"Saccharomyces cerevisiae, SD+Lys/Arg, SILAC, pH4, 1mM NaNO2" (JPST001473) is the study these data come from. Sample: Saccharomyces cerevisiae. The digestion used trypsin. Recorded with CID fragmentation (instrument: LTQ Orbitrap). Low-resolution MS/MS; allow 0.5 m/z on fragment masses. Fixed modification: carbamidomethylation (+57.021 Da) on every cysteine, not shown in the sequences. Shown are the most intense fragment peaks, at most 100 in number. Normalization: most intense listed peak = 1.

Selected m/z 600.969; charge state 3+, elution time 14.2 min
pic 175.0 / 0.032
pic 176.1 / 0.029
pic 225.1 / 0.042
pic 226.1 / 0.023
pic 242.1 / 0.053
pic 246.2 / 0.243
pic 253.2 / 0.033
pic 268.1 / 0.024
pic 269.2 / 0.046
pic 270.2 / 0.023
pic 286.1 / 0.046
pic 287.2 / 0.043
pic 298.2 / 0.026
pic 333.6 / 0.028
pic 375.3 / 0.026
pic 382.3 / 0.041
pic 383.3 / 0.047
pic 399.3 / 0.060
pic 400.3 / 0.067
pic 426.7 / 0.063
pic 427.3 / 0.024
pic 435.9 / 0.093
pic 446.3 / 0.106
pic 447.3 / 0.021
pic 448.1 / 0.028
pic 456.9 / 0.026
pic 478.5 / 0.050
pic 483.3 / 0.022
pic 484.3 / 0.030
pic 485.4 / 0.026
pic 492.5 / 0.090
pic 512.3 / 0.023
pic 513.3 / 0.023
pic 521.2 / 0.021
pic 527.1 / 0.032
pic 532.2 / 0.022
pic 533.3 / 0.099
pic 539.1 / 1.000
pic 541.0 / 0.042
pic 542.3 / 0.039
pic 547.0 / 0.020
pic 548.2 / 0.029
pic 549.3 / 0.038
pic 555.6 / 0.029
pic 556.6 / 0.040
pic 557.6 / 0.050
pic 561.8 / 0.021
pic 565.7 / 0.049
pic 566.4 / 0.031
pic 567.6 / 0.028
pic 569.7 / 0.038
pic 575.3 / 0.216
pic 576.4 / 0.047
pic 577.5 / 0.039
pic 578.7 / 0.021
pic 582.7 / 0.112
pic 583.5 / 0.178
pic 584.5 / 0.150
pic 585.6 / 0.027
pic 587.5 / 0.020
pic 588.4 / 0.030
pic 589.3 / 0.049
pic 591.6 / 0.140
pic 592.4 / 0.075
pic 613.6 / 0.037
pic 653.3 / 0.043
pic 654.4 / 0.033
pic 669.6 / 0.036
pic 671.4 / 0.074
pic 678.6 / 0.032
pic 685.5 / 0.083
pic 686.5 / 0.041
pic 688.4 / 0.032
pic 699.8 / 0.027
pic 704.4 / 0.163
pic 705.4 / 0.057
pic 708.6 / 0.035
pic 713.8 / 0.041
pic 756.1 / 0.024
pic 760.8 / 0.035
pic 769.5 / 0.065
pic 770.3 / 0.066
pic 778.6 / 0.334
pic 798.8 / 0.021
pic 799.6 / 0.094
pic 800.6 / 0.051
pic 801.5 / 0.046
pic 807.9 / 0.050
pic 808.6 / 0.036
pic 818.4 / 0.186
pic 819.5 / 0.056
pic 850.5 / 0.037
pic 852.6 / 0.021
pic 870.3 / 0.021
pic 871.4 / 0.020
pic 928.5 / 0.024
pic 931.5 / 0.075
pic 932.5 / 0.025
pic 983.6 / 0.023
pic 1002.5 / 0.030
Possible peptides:
* ADAQREKALNEEAEAR [99%]
Cleavages seen: 11 of 15
Protein match: Large ribosomal subunit protein eL19A (RPL19A, P0CX82)
Protein's organism: Saccharomyces cerevisiae
Measured neutral mass: 1799.885 Da
Interpreted peaks:
246.2: y2
375.3: y3
435.9: b8++
446.3: y4
447.3: y4 M+1
492.5: b9++
533.3: y14-H2O+++ or y14-NH3+++
539.1: y14+++
542.3: b5
575.3: y5
576.4: y5 M+1
671.4: b6
704.4: y6
705.4: y6 M+1
778.6: b14++
818.4: y7
819.5: y7 M+1
931.5: y8
932.5: y8 M+1
983.6: b9
1002.5: y9